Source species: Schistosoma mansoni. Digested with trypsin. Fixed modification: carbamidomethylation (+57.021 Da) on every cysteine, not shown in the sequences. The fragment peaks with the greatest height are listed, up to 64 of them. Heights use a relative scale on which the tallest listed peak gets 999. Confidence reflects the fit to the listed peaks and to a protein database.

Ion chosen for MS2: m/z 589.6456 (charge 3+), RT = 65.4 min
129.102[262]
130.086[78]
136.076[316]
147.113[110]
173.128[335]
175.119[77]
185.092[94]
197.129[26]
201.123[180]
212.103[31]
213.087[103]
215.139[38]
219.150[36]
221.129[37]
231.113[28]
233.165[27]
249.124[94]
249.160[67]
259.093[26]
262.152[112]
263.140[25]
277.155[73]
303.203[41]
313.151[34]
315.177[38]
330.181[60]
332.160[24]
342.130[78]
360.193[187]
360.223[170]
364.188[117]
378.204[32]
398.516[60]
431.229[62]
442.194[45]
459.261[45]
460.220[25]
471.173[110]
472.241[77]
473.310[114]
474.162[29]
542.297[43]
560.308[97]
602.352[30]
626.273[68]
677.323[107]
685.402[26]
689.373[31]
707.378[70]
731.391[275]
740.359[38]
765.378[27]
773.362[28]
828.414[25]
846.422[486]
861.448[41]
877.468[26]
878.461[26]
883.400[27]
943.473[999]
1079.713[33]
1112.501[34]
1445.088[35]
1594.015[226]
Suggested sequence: TVYLTFVPDEELGGVK, almost certain
Modifications: none | Chemical formula: C82H127N17O26 | Error: +0.7 ppm | Cleavages seen: 10 of 15 | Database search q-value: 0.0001 | Order taken from the database: T1-V2, L4-V7, G14-V15
Ions assigned:
| m/z | ion |
|---|---|
| 129.102 | y1-H2O |
| 130.086 | y1-NH3 |
| 136.076 | Y immonium |
| 147.113 | y1 |
| 173.128 | a2 |
| 185.092 | int. PD-CO |
| 197.129 | int. VP |
| 201.123 | b2 |
| 213.087 | int. PD |
| 215.139 | int. LT |
| 221.129 | int. TF-CO |
| 231.113 | int. TF-H2O |
| 249.124 | int. TF |
| 249.160 | int. YL-CO |
| 259.093 | int. EE |
| 263.140 | int. VY |
| 277.155 | int. YL |
| 303.203 | y3 |
| 342.130 | int. PDE |
| 360.193 | int. YLT-H2O |
| 360.223 | y4 |
| 364.188 | b3 |
| 378.204 | int. YLT |
| 459.261 | b4-H2O |
| 471.173 | int. PDEE |
| 472.241 | y9 2+ |
| 473.310 | y5 |
| 560.308 | b5-H2O |
| 602.352 | y6 |
| 707.378 | b6-H2O |
| 731.391 | y7 |
| 828.414 | y8-H2O |
| 846.422 | y8 |
| 943.473 | y9 |